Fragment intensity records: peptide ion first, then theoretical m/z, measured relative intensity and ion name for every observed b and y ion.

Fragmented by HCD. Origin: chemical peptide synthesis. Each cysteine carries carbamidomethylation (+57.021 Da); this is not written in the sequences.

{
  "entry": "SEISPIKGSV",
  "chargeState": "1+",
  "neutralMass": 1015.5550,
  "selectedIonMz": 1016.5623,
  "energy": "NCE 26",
  "mz_values": [330.166, 390.235, 417.198, 514.251, 600.372, 627.335, 687.404, 755.430, 800.488, 812.451, 899.483],
  "intensity_values": [4, 57, 6, 15, 100, 27, 36, 21, 21, 37, 33],
  "assignment": ["b3", "y4", "b4", "b5", "y6", "b6", "y7", "b7", "y8", "b8", "b9"]
}

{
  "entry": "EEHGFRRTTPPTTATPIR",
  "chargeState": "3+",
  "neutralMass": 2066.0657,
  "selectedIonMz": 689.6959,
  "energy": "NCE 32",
  "mz_values": [175.119, 259.092, 385.256, 396.151, 428.748, 453.173, 456.725, 477.274, 486.303, 507.249, 557.341, 557.773, 600.241, 656.373, 658.388, 705.350, 755.873, 759.436, 791.392, 836.468, 841.916, 856.489, 890.442, 946.984, 953.541, 1054.589, 1155.637],
  "intensity_values": [100, 2, 9, 12, 10, 3, 12, 75, 7, 9, 11, 19, 2, 11, 14, 3, 6, 12, 11, 4, 29, 25, 4, 28, 36, 7, 5],
  "assignment": ["y1", "b2", "y3", "b3", "y8++", "b4", "b7++", "y9++", "y4", "b8++", "y5", "b9++", "b5", "y12++", "y6", "b12++", "b13++", "y7", "b14++", "y15++", "b15++", "y8", "b16++", "b17++", "y9", "y10", "y11"]
}

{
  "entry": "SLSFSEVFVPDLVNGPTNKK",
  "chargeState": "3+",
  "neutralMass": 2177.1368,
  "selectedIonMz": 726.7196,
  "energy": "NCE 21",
  "mz_values": [147.113, 201.123, 288.155, 435.224, 485.788, 522.256, 591.828, 641.362, 651.298, 714.896, 750.367, 758.416, 764.430, 828.951, 872.467, 897.435, 946.002, 989.518, 996.504, 1182.648, 1281.716],
  "intensity_values": [3, 35, 14, 2, 1, 3, 11, 10, 2, 32, 3, 1, 25, 21, 55, 2, 29, 100, 2, 7, 2],
  "assignment": ["y1", "b2", "b3", "b4", "y9++", "b5", "y11++", "y12++", "b6", "y13++", "b7", "y7", "y14++", "y15++", "y16++", "b8", "y17++", "y18++", "b9", "y11", "y12"]
}

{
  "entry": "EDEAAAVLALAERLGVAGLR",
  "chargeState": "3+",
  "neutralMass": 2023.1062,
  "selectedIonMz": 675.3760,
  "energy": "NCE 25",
  "mz_values": [175.119, 245.077, 345.224, 374.119, 416.262, 421.272, 445.157, 485.793, 515.330, 516.194, 521.312, 572.352, 577.854, 587.231, 613.372, 669.914, 685.436, 686.299, 719.449, 754.967, 790.486, 799.383, 870.420, 983.504],
  "intensity_values": [1, 10, 1, 1, 2, 2, 14, 5, 1, 13, 14, 4, 15, 13, 36, 74, 2, 10, 69, 100, 75, 5, 3, 1],
  "assignment": ["y1", "b2", "y3", "b3", "y4", "y8++", "b4", "y9++", "y5", "b5", "y10++", "y6", "y11++", "b6", "y12++", "y13++", "y7", "b7", "y14++", "y15++", "y16++", "b8", "b9", "b10"]
}

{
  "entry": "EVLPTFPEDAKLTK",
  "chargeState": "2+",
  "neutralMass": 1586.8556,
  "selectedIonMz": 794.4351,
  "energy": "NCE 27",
  "mz_values": [147.113, 229.118, 248.160, 342.202, 361.245, 439.255, 451.253, 489.340, 524.787, 540.303, 560.377, 575.311, 623.838, 675.404, 680.380, 687.371, 729.914, 804.446, 901.499, 1048.567, 1149.615, 1246.668, 1340.710, 1359.752, 1441.757],
  "intensity_values": [2, 47, 4, 8, 2, 1, 3, 2, 8, 1, 4, 2, 100, 2, 26, 2, 1, 1, 42, 11, 7, 47, 1, 2, 1],
  "assignment": ["y1", "b2", "y2", "b3", "y3", "b4", "y8++", "y4", "y9++", "b5", "y5", "y10++", "y11++", "y6", "y12++", "b6", "y13++", "y7", "y8", "y9", "y10", "y11", "b12", "y12", "b13"]
}

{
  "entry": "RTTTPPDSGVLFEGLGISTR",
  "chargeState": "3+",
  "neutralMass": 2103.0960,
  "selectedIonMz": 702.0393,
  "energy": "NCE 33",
  "mz_values": [175.119, 276.167, 363.199, 457.222, 460.251, 476.283, 506.757, 533.304, 563.299, 636.833, 646.388, 703.410, 729.865, 769.384, 786.407, 832.452, 913.437, 979.521, 1012.506, 1092.605, 1125.590],
  "intensity_values": [17, 5, 36, 20, 36, 20, 25, 72, 17, 10, 18, 100, 11, 19, 6, 80, 88, 82, 73, 35, 40],
  "assignment": ["y1", "y2", "y3", "b9++", "b4", "y4", "b10++", "y5", "b11++", "b12++", "y6", "y7", "b14++", "b7", "b15++", "y8", "b9", "y9", "b10", "y10", "b11"]
}